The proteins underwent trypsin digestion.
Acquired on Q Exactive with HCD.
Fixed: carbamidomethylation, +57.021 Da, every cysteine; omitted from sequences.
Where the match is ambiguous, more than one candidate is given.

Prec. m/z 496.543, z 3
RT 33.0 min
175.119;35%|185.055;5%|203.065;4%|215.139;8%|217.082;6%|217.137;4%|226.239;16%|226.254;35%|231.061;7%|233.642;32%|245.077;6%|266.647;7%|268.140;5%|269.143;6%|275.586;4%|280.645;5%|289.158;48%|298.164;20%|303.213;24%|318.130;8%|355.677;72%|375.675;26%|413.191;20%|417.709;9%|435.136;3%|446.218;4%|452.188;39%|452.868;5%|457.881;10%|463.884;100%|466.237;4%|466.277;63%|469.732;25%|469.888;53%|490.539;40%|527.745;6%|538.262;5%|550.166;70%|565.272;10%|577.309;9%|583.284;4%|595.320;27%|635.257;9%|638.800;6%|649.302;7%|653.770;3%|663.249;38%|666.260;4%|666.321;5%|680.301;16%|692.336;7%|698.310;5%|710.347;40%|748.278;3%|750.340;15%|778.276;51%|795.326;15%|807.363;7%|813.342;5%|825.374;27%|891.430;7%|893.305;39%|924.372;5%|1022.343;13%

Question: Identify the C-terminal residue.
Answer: Arginine, written R.

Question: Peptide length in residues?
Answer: Number of residues: 11.

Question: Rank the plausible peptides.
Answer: (pyro)-QRS(ph)DLDDEYKR
Probability: 99%

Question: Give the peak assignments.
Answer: y1 (175.12) | y2 (303.21) | y3 (466.28) | y3^2 (233.64) | y4 (595.32) | y4^2 (298.16) | y5 (710.35) | y5^2 (355.68) | y6 (825.37) | y6^2 (413.19) | y7^2 (469.73) | b2 (268.14) | b3 (435.14) | b4 (550.17) | b4^2 (275.59) | b5 (663.25) | b6 (778.28) | b7 (893.31) | b8 (1022.34) | y4-H2O (577.31) | y4-H2O^2 (289.16) | y5-H2O (692.34) | y6-H2O (807.36) | b4-H3PO4 (452.19) | b5-H3PO4 (565.27) | b6-H3PO4 (680.30) | b7-H3PO4 (795.33) | b8-H3PO4 (924.37) | a5 (635.26) | precursor-H3PO4^3 (463.88) | precursor-H2O^3 (490.54) | int(DD-CO) (203.07) | int(DE-CO) (217.08) | int(DD) (231.06) | int(DE) (245.08)

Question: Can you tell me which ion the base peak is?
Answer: m/z 463.884 = precursor-H3PO4^3; the whole peptide after loss of phosphoric acid.

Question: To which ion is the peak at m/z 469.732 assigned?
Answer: At m/z 469.732: y7^2, corresponding to the last 7 residues (LDDEYKR), charge 2+.

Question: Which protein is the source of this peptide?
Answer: At2g44200/F6E13.34 (At2g44200, O64855), residues 316 to 326; it is shared, with other genes numbering 1.